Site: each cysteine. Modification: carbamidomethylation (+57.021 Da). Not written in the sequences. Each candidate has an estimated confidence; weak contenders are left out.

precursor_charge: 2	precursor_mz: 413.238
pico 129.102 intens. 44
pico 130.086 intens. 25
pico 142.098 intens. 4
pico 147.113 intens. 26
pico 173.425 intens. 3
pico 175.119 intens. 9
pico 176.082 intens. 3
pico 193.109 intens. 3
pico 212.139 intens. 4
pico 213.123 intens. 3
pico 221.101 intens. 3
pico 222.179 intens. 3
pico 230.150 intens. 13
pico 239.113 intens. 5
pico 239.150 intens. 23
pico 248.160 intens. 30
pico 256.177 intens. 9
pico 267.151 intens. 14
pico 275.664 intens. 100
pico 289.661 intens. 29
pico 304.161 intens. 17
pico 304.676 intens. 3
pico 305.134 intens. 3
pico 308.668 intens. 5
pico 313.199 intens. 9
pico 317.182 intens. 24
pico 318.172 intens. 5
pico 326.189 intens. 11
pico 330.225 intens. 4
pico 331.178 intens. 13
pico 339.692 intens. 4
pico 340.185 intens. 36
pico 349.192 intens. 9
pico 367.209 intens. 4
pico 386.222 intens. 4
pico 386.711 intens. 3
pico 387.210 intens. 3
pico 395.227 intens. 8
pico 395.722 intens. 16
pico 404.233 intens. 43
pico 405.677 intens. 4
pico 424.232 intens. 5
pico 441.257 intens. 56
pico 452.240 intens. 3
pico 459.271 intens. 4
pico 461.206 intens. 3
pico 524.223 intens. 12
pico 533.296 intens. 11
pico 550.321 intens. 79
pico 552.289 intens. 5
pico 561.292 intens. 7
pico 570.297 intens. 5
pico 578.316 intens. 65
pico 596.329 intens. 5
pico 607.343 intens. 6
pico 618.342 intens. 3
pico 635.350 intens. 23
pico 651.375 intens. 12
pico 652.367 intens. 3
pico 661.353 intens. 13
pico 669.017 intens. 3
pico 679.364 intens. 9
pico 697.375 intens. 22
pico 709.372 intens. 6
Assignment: VRGQHTK
Reliability: confident, 99%
PTMs: none
Explained intensity: 60%
Cleavages seen: 5 of 6
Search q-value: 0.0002
Species: Homo sapiens
Measured neutral mass: 824.461 Da
Residues whose order the peaks leave open: V1-R2
Fragment ions: y1-H2O = 129.10, y1-NH3 = 130.09, y1 = 147.11, HT-H2O internal = 221.10, y2-H2O = 230.15, HT internal = 239.11, b2-NH3 = 239.15, y2 = 248.16, b2 = 256.18, b5++ = 289.66, b3 = 313.20, b6-H2O++ = 331.18, b6++ = 340.19, y3-H2O = 367.21, parent-H2O++ = 404.23, b4-NH3 = 424.23, b4 = 441.26, a5 = 550.32, y5-H2O = 552.29, b5-NH3 = 561.29, y5 = 570.30, b5 = 578.32, b6-H2O = 661.35, b6 = 679.36, y6-NH3 = 709.37

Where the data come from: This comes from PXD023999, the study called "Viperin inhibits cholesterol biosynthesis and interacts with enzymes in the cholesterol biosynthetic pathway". Biological source: Homo sapiens. The study asks how the antiviral protein viperin affects cholesterol biosynthesis and which proteins it binds. FLAG-tagged viperin or empty vector was expressed in HEK293T cells, and anti-FLAG immunoprecipitates were analysed by label-free proteomics in triplicate to define the viperin interactome. Conditions of this sample: strain: HEK293T; material: cells; genotype: 3x-FLAG empty vector; treatment: anti-FLAG pull-down; extract: anti-FLAG immunoprecipitation. Enzyme: trypsin. The instrument in this experiment was Orbitrap Fusion; ions were fragmented by HCD.